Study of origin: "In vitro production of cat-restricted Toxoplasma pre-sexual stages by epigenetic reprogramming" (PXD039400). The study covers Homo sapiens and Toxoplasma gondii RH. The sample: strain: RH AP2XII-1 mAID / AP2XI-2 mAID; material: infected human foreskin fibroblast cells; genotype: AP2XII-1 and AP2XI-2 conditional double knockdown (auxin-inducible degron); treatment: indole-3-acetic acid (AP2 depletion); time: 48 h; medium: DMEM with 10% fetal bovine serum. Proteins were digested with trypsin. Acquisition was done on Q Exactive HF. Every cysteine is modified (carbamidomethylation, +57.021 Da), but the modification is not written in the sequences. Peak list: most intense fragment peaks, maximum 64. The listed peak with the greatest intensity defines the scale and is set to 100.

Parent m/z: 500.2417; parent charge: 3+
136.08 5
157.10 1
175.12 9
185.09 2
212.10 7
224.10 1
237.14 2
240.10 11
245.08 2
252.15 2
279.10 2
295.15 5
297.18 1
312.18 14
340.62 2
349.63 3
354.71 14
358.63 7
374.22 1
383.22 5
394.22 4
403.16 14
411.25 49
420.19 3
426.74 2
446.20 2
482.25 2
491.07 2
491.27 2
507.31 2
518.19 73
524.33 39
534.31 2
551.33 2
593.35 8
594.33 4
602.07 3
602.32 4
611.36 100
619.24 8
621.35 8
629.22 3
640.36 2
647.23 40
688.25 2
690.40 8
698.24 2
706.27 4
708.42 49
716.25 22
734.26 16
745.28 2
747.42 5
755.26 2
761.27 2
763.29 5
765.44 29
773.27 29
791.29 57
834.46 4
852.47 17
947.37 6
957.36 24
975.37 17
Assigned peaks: 374.22 y6++, 482.25 y8-H2O++, 491.27 y8++, 518.19 b4, 747.42 y6, 834.46 y7
Candidate: DCLEFSNIHHVK (confidence 0.75); or anything else (confidence 0.25)
Precursor neutral mass: 1497.703 Da